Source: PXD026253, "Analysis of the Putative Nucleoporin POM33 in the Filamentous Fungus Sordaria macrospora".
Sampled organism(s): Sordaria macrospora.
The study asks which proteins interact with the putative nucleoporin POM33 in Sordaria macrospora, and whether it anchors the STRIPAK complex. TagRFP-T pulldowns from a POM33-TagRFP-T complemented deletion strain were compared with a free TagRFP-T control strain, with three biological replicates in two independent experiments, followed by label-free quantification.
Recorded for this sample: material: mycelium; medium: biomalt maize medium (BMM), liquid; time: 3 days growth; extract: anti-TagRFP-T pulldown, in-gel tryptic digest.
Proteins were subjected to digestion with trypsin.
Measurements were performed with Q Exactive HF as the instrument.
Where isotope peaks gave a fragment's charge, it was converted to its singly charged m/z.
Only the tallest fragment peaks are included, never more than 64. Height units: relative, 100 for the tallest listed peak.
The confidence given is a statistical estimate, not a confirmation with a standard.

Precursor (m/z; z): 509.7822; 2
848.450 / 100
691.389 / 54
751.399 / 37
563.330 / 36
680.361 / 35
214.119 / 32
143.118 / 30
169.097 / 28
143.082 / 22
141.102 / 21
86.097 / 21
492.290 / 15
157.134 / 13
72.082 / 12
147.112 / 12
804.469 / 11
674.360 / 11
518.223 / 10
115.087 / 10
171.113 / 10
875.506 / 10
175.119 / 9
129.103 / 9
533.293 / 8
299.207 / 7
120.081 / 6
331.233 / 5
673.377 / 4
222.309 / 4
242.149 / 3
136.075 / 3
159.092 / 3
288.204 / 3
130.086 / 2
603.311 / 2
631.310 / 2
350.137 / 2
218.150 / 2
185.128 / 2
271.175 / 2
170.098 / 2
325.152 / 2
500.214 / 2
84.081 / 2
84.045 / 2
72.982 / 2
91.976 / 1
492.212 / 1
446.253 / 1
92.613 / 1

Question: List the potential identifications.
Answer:
1. AVPAFSDIAK - confident

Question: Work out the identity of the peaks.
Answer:
| m/z | ion |
|---|---|
| 72.082 | immonium V |
| 84.081 | immonium K-NH3 |
| 86.097 | immonium L/I |
| 120.081 | immonium F |
| 129.103 | y1-H2O |
| 130.086 | y1-NH3 |
| 141.102 | int PA-CO |
| 143.118 | a2 |
| 147.112 | y1 |
| 157.134 | int IA-CO |
| 169.097 | int PA |
| 170.098 | int PA 13C |
| 171.113 | b2 |
| 185.128 | int IA |
| 218.150 | y2 |
| 331.233 | y3 |
| 350.137 | int FSD |
| 518.223 | int PAFSD |
| 533.293 | y5 |
| 631.310 | int PAFSDI |
| 680.361 | y6 |
| 751.399 | y7 |
| 848.450 | y8 |

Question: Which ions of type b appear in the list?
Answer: b2.

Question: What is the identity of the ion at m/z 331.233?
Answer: At m/z 331.233 the ion is y3, which denotes the last 3 residues (IAK), charge 1+.